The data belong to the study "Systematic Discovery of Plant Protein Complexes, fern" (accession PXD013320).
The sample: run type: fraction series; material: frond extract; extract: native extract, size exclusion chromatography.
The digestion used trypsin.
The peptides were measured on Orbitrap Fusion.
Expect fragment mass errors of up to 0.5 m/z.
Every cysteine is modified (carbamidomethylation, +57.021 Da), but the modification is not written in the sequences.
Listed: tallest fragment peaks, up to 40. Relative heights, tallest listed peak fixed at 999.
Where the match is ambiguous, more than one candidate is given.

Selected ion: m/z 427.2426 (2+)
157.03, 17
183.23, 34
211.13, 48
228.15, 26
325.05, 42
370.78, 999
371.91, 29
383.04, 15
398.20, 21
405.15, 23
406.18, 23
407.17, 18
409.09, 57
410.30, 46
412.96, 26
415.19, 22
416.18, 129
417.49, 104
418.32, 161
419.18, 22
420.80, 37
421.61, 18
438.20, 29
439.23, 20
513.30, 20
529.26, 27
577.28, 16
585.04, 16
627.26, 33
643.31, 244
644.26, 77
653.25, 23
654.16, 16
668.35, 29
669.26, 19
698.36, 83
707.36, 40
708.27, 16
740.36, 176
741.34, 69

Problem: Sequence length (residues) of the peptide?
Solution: Number of residues: 8.

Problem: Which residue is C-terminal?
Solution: The residue is lysine (K).

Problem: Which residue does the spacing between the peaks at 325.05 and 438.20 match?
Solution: They sit 113.15 apart, and that matches leucine or isoleucine (L/I) (residue mass 113.08).

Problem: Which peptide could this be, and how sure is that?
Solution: {"LPNLPGDK": "near certain, 99%"}

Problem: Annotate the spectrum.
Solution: 416.18 y4 | 529.26 y5 | 643.31 y6 | 740.36 y7 | 370.78 y7^2 | 211.13 b2 | 325.05 b3 | 438.20 b4 | 707.36 b7 | 398.20 y4-H2O | 183.23 a2 | 418.32 precursor-H2O^2 | 644.26 y6 M+1 | 708.27 b7 M+1 | 741.34 y7 M+1

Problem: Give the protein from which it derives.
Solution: glutamate--cysteine ligase (KP509_24G018300, A0A8T2RSY1), residues 357 to 364; it is shared, with other genes numbering 1.

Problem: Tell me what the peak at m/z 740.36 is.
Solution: m/z 740.36 represents y7, namely the last 7 residues (PNLPGDK), charge 1+.